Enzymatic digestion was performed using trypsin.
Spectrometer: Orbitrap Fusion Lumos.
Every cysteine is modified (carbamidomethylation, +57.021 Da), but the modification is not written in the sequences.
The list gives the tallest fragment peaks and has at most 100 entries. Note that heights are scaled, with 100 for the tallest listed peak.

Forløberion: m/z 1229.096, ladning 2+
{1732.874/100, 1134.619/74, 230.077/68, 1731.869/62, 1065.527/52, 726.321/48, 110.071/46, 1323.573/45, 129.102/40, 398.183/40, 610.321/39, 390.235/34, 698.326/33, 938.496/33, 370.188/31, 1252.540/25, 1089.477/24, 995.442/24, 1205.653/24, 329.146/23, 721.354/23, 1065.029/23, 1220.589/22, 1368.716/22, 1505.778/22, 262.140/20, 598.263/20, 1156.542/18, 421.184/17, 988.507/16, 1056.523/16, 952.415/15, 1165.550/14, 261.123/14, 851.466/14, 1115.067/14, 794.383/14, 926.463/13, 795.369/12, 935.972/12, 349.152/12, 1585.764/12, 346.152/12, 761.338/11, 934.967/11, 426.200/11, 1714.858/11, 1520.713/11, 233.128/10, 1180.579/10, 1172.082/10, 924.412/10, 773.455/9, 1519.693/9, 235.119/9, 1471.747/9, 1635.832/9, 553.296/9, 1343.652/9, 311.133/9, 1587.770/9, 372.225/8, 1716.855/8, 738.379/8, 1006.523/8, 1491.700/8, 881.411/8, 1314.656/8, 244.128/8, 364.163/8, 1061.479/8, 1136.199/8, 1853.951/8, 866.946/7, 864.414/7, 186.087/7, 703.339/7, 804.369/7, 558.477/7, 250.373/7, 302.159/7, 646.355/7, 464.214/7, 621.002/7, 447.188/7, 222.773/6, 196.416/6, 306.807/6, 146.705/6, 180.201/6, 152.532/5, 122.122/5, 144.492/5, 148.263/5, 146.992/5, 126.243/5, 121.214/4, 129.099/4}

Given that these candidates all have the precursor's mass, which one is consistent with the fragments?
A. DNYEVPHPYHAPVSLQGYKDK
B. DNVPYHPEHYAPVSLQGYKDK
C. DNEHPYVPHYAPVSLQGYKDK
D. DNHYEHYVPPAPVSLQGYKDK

B.

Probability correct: 99%
Annotated peaks: y2 at 262.140, y3 at 390.235, y4 at 553.296, y5 at 610.321, y6 at 738.379, y7 at 851.466, y8 at 938.496, y10 at 1134.619, y11 at 1205.653, y12 at 1368.716, y13 at 1505.778, y15 at 1731.869, y16^2 at 934.967, y18^2 at 1065.029, b2 at 230.077, b3 at 329.146, b4 at 426.200, b6 at 726.321, b8 at 952.415, b9 at 1089.477, b10 at 1252.540, b11 at 1323.573, b13 at 1519.693, y1-18 at 129.102, y2-18 at 244.128, y3-18 at 372.225, y6-17 at 721.354, y15-17 at 1714.858, y16-17^2 at 926.463, y18-17^2 at 1056.523, b3-18 at 311.133, a6 at 698.326, a9 at 1061.479, a13 at 1491.700, precursor-17^2 at 1220.589, internal-QG at 186.087, internal-PY-28 at 233.128, internal-HP at 235.119, internal-PY at 261.123, internal-HPE-18 at 346.152, internal-QGY at 349.152, internal-HPE at 364.163, internal-PYH at 398.183, internal-GYKD at 464.214, internal-PEHYA at 598.263, internal-PYHPEH at 761.338, imm H at 110.071, y18^2+i at 1065.527, y15+i at 1732.874